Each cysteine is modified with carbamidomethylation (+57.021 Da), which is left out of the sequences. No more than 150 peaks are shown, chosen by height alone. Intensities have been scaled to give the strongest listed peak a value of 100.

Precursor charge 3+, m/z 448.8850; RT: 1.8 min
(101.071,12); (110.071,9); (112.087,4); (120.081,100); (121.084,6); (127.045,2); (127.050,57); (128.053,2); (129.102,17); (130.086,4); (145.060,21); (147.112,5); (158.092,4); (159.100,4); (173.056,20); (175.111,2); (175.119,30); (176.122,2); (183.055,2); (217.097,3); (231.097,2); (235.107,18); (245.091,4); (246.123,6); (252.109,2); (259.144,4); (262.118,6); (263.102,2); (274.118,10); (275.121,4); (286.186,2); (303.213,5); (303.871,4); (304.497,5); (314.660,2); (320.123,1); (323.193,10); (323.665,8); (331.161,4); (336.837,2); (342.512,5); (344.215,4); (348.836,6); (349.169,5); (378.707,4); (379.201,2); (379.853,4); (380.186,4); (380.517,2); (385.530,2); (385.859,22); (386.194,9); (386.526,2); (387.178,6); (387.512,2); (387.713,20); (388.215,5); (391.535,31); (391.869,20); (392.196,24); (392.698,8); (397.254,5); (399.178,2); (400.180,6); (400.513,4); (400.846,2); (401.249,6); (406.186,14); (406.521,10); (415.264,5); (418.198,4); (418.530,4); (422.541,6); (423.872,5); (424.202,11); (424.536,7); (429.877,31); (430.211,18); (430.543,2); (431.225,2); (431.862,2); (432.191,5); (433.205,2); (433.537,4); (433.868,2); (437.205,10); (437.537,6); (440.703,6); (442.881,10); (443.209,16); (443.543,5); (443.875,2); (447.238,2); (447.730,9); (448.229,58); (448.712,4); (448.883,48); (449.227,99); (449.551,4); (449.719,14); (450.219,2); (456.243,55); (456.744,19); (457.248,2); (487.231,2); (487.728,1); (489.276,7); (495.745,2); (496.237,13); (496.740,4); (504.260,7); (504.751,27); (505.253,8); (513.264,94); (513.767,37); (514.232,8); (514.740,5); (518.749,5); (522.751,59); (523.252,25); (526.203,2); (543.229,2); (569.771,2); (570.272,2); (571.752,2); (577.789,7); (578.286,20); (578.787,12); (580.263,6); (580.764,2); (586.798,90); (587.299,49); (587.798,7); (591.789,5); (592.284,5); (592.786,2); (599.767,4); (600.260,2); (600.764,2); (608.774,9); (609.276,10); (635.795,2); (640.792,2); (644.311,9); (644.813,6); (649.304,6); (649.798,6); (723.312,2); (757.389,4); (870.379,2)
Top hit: GDFNHERGERK (confidence 99%)
Monoisotopic mass: 1343.6331 Da; Mass error: +0.1 ppm; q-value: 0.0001; Protein match: Sodium/potassium-transporting ATPase subunit beta-1 (ATP1B1, P05026); Residues: 137-147; Protein's organism: Homo sapiens; Order not shown by the fragments: G8-E9
Annotation: 147.112 [y1+] | 303.213 [y2+] | 489.276 [y4+] | 323.193 [y5++] | 387.713 [y6++] | 456.243 [y7++] | 513.264 [y8++] | 342.512 [y8+++] | 586.798 [y9++] | 391.535 [y9+++] | 644.311 [y10++] | 429.877 [y10+++] | 173.056 [b2+] | 320.123 [b3+] | 599.767 [b10++] | 129.102 [y1-H2O+] | 130.086 [y1-NH3+] | 286.186 [y2-NH3+] | 757.389 [y6-NH3+] | 378.707 [y6-H2O++] | 379.201 [y6-NH3++] | 447.238 [y7-H2O++] | 504.260 [y8-H2O++] | 504.751 [y8-NH3++] | 577.789 [y9-H2O++] | 578.286 [y9-NH3++] | 635.795 [y10-NH3++] | 145.060 [a2+] | 442.881 [prec-H2O+++] | 443.209 [prec-NH3+++] | 448.883 [prec+++] | 235.107 [internal DF-CO] | 252.109 [internal NH] | 262.118 [internal FN] | 263.102 [internal DF] | 399.178 [internal FNH] | 110.071 [Imm-H] | 112.087 [Imm-R-NH3] | 120.081 [Imm-F] | 121.084 [Imm-F isotope] | 388.215 [y6++ isotope] | 391.869 [y9+++ isotope] | 430.211 [y10+++ isotope] | 430.543 [y10+++ 2nd isotope] | 443.543 [prec-NH3+++ isotope] | 443.875 [prec-NH3+++ 2nd isotope] | 456.744 [y7++ isotope] | 457.248 [y7++ 2nd isotope] | 505.253 [y8-NH3++ isotope] | 513.767 [y8++ isotope] | 578.787 [y9-NH3++ isotope] | 587.299 [y9++ isotope] | 587.798 [y9++ 2nd isotope] | 644.813 [y10++ isotope]

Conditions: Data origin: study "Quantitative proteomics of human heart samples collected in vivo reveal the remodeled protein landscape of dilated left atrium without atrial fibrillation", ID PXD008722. The sample derives from Homo sapiens. Recorded for this sample: material: right atrium biopsy; clinical group: mitral valve regurgitation; fraction: 3. Digestion protease: trypsin. MS/MS on Q Exactive, fragmentation by HCD.